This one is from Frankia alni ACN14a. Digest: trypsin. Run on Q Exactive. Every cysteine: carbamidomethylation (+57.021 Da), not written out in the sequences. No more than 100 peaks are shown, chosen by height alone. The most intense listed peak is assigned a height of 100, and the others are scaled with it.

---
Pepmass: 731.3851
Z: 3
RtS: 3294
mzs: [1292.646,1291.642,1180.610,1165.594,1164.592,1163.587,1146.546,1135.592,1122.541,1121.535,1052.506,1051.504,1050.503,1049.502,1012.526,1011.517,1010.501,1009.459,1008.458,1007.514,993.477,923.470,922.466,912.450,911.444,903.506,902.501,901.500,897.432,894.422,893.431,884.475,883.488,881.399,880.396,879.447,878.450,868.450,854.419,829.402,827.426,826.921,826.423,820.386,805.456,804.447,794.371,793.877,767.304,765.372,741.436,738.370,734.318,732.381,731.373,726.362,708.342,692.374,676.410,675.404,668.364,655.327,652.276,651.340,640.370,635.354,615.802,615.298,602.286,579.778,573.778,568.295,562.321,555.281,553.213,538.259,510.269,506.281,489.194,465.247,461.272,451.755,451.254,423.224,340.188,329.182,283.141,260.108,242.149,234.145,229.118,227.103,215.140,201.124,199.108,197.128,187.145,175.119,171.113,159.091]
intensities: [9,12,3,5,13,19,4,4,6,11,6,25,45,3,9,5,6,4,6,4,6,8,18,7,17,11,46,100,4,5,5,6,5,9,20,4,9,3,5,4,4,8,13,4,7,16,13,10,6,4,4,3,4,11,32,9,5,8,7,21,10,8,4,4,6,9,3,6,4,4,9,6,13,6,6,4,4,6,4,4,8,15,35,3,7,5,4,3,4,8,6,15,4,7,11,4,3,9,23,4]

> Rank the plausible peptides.
1) AVLDVHGWGDLQPELTNLSK	confident, 99%

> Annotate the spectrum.
159.091 is W immonium, 171.113 is b2, 187.145 is int. LT-28, 197.128 is int. LT-18, 199.108 is int. PE-28, 201.124 is int. LS, 215.140 is int. LT, 227.103 is int. PE, 229.118 is int. LD, 234.145 is y2, 242.149 is int. LQ, 329.182 is int. LTN, 340.188 is int. PEL, 451.254 is y8(2+), 451.755 is y8(2+) isotope, 461.272 is y4, 465.247 is int. LDVH, 506.281 is y9-18(2+), 555.281 is int. PELTN, 562.321 is y5, 635.354 is b6, 668.364 is int. PELTNL, 675.404 is y6, 676.410 is y6 isotope, 692.374 is b7, 804.447 is y7, 805.456 is y7 isotope, 878.450 is b8, 879.447 is b8 isotope, 883.488 is y8-18, 884.475 is y8-17, 901.500 is y8, 902.501 is y8 isotope, 903.506 is y8 2nd isotope, 1011.517 is y18(2+), 1012.526 is y9-17, 1050.503 is b10, 1051.504 is b10 isotope, 1052.506 is b10 2nd isotope, 1135.592 is a11, 1163.587 is b11, 1164.592 is b11 isotope, 1165.594 is b11 2nd isotope, 1291.642 is b12, 1292.646 is b12 isotope

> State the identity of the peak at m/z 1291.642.
m/z 1291.642 is b12: the first 12 residues (AVLDVHGWGDLQ), charge 1+.